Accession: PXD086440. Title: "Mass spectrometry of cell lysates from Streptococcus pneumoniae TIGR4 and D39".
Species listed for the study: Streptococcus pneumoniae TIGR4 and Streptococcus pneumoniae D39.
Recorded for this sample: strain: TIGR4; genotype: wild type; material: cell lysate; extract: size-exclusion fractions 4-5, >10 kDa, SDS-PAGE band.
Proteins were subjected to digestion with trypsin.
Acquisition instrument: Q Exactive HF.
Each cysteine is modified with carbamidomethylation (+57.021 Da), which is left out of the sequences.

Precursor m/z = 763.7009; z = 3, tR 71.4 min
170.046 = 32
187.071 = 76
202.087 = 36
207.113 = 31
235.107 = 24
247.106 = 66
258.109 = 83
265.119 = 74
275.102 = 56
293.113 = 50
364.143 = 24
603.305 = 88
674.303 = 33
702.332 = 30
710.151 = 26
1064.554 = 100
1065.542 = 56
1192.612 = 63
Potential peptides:
1) EYGEAAAYEIGAPNLHPDLMK, probability 60%
2) other, probability 40%
Annotation: y9 = 1064.554 | y11 = 1192.612 | b2 = 293.113 | b2-18 = 275.102 | a2 = 265.119 | int GEA = 258.109